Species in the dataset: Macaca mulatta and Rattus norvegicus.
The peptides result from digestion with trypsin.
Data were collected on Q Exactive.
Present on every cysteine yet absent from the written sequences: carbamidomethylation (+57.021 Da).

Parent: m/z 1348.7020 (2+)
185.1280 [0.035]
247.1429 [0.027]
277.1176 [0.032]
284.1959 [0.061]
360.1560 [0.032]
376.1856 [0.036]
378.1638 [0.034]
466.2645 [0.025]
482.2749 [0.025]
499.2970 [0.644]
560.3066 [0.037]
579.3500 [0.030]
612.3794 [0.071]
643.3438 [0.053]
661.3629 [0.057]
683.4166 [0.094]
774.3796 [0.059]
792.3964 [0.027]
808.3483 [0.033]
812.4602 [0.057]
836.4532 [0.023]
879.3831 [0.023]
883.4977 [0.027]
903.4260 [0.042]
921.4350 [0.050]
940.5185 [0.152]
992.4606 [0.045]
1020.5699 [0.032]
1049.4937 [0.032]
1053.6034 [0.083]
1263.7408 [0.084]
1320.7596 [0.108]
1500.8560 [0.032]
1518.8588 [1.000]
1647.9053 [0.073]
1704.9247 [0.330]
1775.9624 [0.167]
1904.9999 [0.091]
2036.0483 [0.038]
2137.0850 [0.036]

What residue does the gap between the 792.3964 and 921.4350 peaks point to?
gap=129.0386; residue=glutamate (E); residue mass=129.0426

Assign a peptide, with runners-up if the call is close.
AIVFETMEAGEPTGPILGAEALPGGLR
Est. probability: 0.99

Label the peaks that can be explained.
y5 (499.2970), y6 +L (612.3794), y7 +A (683.4166), y8 +E (812.4602), y9 +A (883.4977), y10 +G (940.5185), y11 +L (1053.6034), y13 +PI (1263.7408), y14 +G (1320.7596), y16 +PT (1518.8588), y17 +E (1647.9053), y18 +G (1704.9247), y19 +A (1775.9624), y20 +E (1904.9999), y21 +M (2036.0483), y22 +T (2137.0850), b2 +AI (185.1280), b3 +V (284.1959), b5 +FE (560.3066), b7 +TM (792.3964), b8 +E (921.4350), b10 +AG (1049.4937), y5-NH3 (482.2749), y16-H2O (1500.8560), b6-H2O (643.3438), b7-H2O (774.3796), b8-H2O (903.4260), int(VF) (247.1429), int(FE) (277.1176), int(FET-H2O) (360.1560), int(VFE) (376.1856), int(FET) (378.1638), int(PTGPI) (466.2645), int(PTGPIL) (579.3500)

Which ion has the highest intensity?
m/z 1518.8588 is labelled y16, which refers to the last 16 residues (PTGPILGAEALPGGLR), charge 1+.